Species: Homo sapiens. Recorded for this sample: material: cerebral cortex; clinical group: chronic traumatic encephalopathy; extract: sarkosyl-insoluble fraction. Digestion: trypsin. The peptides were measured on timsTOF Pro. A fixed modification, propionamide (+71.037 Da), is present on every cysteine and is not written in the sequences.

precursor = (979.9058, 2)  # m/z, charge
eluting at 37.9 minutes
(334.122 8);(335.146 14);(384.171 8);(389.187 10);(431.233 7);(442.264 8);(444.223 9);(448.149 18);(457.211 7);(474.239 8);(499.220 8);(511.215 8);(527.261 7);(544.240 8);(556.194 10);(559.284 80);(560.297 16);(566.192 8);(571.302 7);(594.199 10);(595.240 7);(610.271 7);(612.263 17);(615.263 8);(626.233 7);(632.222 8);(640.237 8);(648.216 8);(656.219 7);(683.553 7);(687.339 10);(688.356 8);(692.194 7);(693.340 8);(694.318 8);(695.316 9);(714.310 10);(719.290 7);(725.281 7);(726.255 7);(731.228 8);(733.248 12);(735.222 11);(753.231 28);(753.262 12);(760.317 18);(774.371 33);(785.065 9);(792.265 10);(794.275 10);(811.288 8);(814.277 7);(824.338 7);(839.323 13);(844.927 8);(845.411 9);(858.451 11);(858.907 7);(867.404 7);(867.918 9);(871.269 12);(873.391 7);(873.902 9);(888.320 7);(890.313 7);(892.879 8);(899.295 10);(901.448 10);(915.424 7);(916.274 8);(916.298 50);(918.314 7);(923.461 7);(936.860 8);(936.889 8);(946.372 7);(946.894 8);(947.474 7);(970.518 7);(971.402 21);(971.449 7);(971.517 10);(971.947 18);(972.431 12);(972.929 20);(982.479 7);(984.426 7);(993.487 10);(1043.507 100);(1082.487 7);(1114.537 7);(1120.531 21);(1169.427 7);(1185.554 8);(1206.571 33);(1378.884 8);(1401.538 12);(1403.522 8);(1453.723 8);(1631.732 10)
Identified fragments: 559.284: y(5) | 687.339: y(7) | 774.371: y(8) | 845.411: y(9) | 1043.507: y(11) | 1206.571: y(12) | 448.149: b(4) | 753.231: b(6) | 916.298: b(7) | 444.223: y(4)-18 | 735.222: b(6)-18
Plausible peptides:
#1 SCADCMYPTASGAPEASR 90%
PTMs: only the fixed ones
Calculated monoisotopic mass: 1957.7968 Da
Matched intensity: 32%
Measured neutral mass: 1957.797 Da
Order taken from the database: S1-D4, C5-M6, P8-T9, G12-A13, P14-R18